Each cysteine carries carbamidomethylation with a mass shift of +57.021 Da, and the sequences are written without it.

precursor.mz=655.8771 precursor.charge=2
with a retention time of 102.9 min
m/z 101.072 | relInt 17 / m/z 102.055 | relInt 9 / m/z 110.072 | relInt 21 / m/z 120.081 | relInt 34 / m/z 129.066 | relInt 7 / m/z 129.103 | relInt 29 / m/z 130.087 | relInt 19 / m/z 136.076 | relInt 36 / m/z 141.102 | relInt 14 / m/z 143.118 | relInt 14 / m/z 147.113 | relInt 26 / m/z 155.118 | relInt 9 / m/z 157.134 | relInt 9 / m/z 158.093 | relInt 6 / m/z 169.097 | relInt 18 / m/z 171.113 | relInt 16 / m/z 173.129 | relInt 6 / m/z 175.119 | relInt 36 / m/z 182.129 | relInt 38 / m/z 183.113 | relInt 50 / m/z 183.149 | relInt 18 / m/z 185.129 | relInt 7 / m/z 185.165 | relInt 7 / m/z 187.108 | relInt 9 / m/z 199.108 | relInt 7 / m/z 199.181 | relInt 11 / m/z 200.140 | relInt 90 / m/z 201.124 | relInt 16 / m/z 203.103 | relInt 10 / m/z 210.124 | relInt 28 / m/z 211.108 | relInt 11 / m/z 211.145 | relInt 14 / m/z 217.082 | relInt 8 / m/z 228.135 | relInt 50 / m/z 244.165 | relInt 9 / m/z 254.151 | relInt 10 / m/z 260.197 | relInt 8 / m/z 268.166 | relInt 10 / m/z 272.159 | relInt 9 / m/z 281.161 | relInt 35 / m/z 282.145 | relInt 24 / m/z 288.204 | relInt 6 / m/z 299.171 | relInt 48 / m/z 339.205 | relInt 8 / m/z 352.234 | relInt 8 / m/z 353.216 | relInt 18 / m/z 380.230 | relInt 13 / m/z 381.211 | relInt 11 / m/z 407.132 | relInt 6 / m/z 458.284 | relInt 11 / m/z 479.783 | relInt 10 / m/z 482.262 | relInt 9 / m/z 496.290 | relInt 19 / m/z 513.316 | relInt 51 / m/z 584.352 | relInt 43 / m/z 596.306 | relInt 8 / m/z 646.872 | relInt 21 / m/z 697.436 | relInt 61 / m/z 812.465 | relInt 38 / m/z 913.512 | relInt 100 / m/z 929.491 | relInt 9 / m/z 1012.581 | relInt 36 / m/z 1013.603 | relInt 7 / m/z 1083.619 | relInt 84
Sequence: QVAVTDIAPGALR
ID confidence: high, 99%
Alternative assignments: none
Modifications: none
Elemental formula: C57H99N17O18
Calculated mass: 1309.7354 Da
Explained intensity: 73%
Cleavages seen: 9 of 12
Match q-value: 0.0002
Neutral mass: 1309.740 Da
Peak identities:
- 101.072: a1
- 129.066: internal-GA
- 141.102: internal-AP-CO
- 143.118: internal-VA-CO
- 157.134: internal-IA-CO
- 158.093: y1-NH3
- 169.097: internal-AP
- 171.113: internal-VA
- 173.129: internal-VT-CO
- 175.119: y1
- 183.113: internal-VT-H2O
- 185.129: internal-IA
- 200.140: a2
- 201.124: internal-VT
- 210.124: b2-H2O
- 211.108: b2-NH3
- 217.082: internal-TD
- 228.135: b2
- 254.151: internal-AVT-H2O
- 272.159: internal-AVT
- 281.161: b3-H2O
- 282.145: b3-NH3
- 288.204: y2
- 299.171: b3
- 339.205: internal-IAPG
- 380.230: b4-H2O
- 381.211: b4-NH3
- 482.262: b5-NH3
- 496.290: y5-NH3
- 513.316: y5
- 584.352: y6
- 596.306: b6-H2O
- 646.872: precursor-H2O++
- 697.436: y7
- 812.465: y8
- 913.512: y9
- 1012.581: y10
- 1083.619: y11

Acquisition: The study covers Caenorhabditis elegans and Homo sapiens. The proteins underwent trypsin digestion. Mass spectrometer: Q Exactive HF. Fragmentation method: HCD.